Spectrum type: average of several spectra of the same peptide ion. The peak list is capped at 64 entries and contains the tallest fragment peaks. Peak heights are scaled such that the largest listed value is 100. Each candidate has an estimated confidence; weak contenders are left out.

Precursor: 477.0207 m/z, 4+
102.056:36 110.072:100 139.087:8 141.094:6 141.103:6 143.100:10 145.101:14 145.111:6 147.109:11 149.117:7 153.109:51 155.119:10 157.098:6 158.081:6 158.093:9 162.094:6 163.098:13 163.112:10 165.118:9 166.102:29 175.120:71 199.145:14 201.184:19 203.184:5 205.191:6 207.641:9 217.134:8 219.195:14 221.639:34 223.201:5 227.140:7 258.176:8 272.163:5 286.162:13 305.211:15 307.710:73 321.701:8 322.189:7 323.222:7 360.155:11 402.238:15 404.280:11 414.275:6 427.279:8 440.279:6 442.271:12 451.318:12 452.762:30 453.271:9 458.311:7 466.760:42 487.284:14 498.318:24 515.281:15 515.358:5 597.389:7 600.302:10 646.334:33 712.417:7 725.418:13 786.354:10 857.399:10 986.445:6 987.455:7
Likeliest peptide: [+304.2054]-VRENEPFDVALRR (0.99)
PTMs: an iTRAQ 8-plex tag on the N-terminus
Calculated monoisotopic mass: 1904.0535 Da
Taxon: Escherichia coli
Residues whose order the peaks leave open: R2-N4, F7-D8, A10-R12
Ions assigned: 175.120 y1 | 258.176 y4(2+) | 307.710 y5(2+) | 487.284 y8(2+) | 404.280 b1 | 402.238 b4(2+) | 466.760 b5(2+) | 515.281 b6(2+) | 646.334 b8(2+) | 158.093 y1-NH3 | 427.279 y3-NH3 | 498.318 y4-NH3 | 597.389 y5-NH3 | 712.417 y6-NH3 | 360.155 int(PFD) | 102.056 immonium E | 305.211 whole tag

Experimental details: The sample material stems from Escherichia coli. Fragmentation method: HCD.